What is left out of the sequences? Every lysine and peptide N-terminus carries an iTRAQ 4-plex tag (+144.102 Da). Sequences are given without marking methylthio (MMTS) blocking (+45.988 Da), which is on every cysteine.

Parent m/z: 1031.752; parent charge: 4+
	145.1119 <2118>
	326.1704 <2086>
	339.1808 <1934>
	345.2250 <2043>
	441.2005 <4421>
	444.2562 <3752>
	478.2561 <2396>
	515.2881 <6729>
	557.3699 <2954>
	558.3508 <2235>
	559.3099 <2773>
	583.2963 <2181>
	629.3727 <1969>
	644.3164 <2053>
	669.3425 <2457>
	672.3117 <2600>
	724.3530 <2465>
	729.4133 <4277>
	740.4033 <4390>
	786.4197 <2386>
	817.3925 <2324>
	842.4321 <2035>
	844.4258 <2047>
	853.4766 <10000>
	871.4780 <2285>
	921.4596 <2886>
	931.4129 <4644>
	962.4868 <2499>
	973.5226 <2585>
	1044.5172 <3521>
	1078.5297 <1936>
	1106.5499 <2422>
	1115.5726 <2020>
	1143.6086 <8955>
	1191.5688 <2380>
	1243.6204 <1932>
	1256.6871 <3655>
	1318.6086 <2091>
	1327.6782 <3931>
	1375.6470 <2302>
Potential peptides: {"VWEEEGGIFPDFVAGHSLGEYTALVVADAVDFVDAVR": "60%", "another sequence or form": "40%"}
Measured neutral mass: 4122.979 Da
Annotation: 345.2250 = y3 | 559.3099 = b3 | 817.3925 = b5 | 931.4129 = b7 | 973.5226 = y9-18 | 1044.5172 = b8 | 1106.5499 = y10 | 1191.5688 = b9 | 1318.6086 = b23^2+

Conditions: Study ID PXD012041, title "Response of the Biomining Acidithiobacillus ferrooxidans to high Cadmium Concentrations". The biological material was derived from Acidithiobacillus ferrooxidans ATCC 53993. Recorded for this sample: strain: ATCC 53993; material: cells; itraq mix: control (114), adapted to 100 mM CdSO4 (115), 60 min shock in 75 mM CdSO4 (116). For digestion, trypsin was used. Instrument used: TripleTOF 5600.